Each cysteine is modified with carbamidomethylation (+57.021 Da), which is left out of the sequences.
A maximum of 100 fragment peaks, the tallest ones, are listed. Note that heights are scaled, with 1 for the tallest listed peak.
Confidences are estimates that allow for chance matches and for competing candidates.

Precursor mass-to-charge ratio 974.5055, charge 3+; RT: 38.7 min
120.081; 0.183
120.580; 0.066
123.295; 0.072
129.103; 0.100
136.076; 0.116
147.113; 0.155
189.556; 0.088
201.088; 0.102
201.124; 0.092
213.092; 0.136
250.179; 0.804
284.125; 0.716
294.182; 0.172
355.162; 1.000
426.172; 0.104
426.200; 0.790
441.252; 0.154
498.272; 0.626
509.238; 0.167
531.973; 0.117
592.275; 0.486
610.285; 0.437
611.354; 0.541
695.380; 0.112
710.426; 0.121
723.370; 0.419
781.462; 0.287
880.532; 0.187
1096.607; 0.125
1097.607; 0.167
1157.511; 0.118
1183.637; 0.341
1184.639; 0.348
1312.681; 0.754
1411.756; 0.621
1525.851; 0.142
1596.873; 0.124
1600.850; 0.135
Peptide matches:
1. [Formyl]-TGPAATTLADGAAAEALVESSEVAVIGFFK [0.90]
Molecular formula: C130H205N31O45
Theoretical neutral mass: 2920.4706 Da
Explained intensity: 76%
Bonds covered: 15 of 29
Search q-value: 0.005
Measured neutral mass: 2920.495 Da
Peak labels:
147.113: y1
294.182: y2
441.252: y3
498.272: y4
611.354: y5
710.426: y6
781.462: y7
880.532: y8
1096.607: y10
1183.637: y11
1312.681: y12
1411.756: y13
284.125: b3
355.162: b4
426.200: b5
129.103: y1-H2O
509.238: b6-H2O
610.285: b7-H2O
723.370: b8-H2O
201.088: internal AE
120.081: imm. F
1097.607: y10 13C
1184.639: y11 13C

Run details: The sample was taken from Sus scrofa domesticus. Recorded for this sample: strain: IPEC-J2; material: cells; genotype: overexpression of Flag-BIRC6-236aa; treatment: TGEV infection; dose: 1 MOI; time: 12 h after infection; extract: IgG control immunoprecipitate. The protein sample was treated with trypsin for digestion. Note that the data were acquired on Orbitrap Fusion Lumos with HCD fragmentation.